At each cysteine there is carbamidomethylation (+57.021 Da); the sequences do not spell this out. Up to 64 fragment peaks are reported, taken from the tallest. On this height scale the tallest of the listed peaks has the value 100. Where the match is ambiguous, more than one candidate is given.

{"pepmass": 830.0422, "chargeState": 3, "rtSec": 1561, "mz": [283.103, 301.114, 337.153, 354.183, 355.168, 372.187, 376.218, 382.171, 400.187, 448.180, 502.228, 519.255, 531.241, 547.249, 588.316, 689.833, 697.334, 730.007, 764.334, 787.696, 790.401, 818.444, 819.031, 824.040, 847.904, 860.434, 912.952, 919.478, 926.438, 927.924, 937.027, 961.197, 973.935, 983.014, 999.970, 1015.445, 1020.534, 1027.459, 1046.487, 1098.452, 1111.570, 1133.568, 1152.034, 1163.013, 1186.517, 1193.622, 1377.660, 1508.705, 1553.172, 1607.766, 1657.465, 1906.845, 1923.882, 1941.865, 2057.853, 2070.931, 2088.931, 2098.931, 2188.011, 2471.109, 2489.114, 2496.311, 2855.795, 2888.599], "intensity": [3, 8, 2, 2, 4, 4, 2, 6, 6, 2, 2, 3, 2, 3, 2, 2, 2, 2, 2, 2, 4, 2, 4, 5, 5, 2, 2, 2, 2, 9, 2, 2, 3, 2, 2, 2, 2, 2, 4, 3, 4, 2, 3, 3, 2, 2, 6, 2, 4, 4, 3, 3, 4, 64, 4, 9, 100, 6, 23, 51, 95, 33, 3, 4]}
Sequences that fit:
1. EGNVFSCSVMHEALHNHYTQK [0.99]
Elemental formula: C106H158N32O34S2
Calculated mass: 2487.1060 Da
Precursor mass error: -0.5 ppm
Explained intensity: 47%
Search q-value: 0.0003
Source protein: Immunoglobulin heavy constant gamma 4 (IGHG4, P01861)
Location: 299-319
Measured neutral mass: 2487.105 Da
Order not shown by the fragments: E1-N3, H11-E12, A13-Y18, T19-K21
Labelled peaks:
y17	2088.93
y16	1941.87
y18	2188.01
y17-18	2070.93
y15^2	927.92
b3	301.11
b4-18	382.17
y11	1377.66
parent-18^3	824.04
y14^2	847.90
y9	1111.57
y13	1607.77
a5	519.26
b3-18	283.10
b5	547.25
y18^3	730.01
y12	1508.71
y3	376.22

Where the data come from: Biological source: Homo sapiens. The proteins were cleaved with trypsin. MS instrument: maXis.